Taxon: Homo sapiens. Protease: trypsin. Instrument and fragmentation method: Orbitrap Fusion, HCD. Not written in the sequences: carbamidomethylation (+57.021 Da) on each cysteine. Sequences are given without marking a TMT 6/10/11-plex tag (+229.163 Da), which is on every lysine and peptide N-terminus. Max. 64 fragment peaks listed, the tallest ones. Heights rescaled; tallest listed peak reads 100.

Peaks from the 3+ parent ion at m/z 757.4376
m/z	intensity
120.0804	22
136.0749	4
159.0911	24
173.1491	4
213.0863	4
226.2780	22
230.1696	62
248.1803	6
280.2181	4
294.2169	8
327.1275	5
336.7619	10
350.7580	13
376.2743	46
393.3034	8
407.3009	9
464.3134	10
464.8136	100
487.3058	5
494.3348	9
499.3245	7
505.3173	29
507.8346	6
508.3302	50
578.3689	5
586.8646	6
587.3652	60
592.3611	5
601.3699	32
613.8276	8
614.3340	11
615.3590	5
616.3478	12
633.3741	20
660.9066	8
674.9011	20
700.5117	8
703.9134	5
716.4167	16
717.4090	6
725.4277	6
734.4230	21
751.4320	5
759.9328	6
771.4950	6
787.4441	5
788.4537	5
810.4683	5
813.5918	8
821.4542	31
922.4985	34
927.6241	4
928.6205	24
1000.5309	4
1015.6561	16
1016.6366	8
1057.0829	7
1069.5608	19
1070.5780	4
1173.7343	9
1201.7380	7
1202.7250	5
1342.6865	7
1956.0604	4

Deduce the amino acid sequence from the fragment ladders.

Taking the precursor at m/z 757.4376 with its charge of 3+, we get a neutral mass of 2269.291 Da.

In the y series, reading runs from the C-terminus and begins at water plus a proton (19.018):
y1 376.2743: +357.2565 = K(+229.16)
y2 505.3173: +129.0430 = E
y3 633.3741: +128.0568 = Q
y4 734.4230: +101.0489 = T
y5 821.4542: +87.0312 = S
y6 922.4985: +101.0443 = T
y7 1069.5608: +147.0623 = F
y9 1342.6865: +273.1257 = a gap, perhaps C(+57.02) + L/I, or S + W
Last y ion to whole peptide (MH+): 927.61 = an unread stretch

b ladder, read from the N-terminal end, beginning with a proton (1.007):
b2 700.5117: +699.5044 = a gap, perhaps K(+229.16) + L/I, after taking off the terminal +229.16
b3 813.5918: +113.0801 = L/I
b4 928.6205: +115.0287 = D
b5 1015.6561: +87.0356 = S
b6 1201.7380: +186.0819 = W

Partial sequence: {699.5044}LDSWFTSTQEK. Mass does not tell L from I, so L stands for either.

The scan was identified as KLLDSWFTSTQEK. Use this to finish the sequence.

699.5044 = [TMT6plex]-K[TMT6plex]L (calculated 699.505)
Total: 2269.293 Da calculated, 2269.291 Da from the precursor.

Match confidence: firm, 99%
Peak assignments: 120.0804: immonium F, 159.0911: immonium W, 230.1696: whole tag, 294.2169: b1++, 350.7580: b2++, 376.2743: y1, 407.3009: b3++, 464.8136: b4++, 487.3058: y2-H2O, 499.3245: b5-H2O++, 505.3173: y2, 508.3302: b5++, 592.3611: b6-H2O++, 601.3699: b6++, 615.3590: y3-H2O, 616.3478: y3-NH3, 633.3741: y3, 674.9011: b7++, 700.5117: b2, 716.4167: y4-H2O, 725.4277: b8++, 734.4230: y4, 751.4320: prec-H2O+++, 759.9328: b9-H2O++, 810.4683: b10-H2O++, 813.5918: b3, 821.4542: y5, 922.4985: y6, 928.6205: b4, 1015.6561: b5, 1069.5608: y7, 1173.7343: a6, 1201.7380: b6, 1342.6865: y9